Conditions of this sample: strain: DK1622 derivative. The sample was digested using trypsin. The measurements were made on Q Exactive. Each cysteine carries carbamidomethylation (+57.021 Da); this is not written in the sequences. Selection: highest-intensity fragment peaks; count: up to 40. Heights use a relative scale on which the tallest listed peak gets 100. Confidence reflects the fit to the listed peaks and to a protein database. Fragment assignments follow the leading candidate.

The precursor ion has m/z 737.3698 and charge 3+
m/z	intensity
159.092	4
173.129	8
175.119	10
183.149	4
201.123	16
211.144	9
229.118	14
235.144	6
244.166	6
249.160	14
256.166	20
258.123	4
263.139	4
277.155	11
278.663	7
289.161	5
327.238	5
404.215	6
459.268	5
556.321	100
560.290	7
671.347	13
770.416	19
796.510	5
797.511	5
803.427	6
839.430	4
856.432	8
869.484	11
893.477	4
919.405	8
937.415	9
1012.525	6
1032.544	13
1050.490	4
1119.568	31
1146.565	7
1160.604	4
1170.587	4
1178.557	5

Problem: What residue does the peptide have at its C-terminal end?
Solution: R, that is, arginine.

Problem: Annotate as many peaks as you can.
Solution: 175.119 [y1], 289.161 [y3], 459.268 [y5], 556.321 [y6], 278.663 [y6^2], 671.347 [y7], 770.416 [y8], 869.484 [y9], 1032.544 [y10], 1160.604 [y11], 277.155 [b2], 937.415 [b8], 1050.490 [b9], 1178.557 [b10], 919.405 [b8-H2O], 249.160 [a2], 201.123 [internal LD-CO], 229.118 [internal LD], 235.144 [internal YV-CO], 263.139 [internal YV]

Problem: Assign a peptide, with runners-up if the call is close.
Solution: YLLDESDTIQYVVDPGIGGR
ID confidence: 99%

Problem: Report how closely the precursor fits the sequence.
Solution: The expected m/z is 737.3707, making the error -1.2 ppm.

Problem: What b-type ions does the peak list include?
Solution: b2, b8, b9 and b10.

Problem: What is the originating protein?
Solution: Oligopeptide transporter, OPT family (MXAN_3356, Q1D720), residues 610 to 629.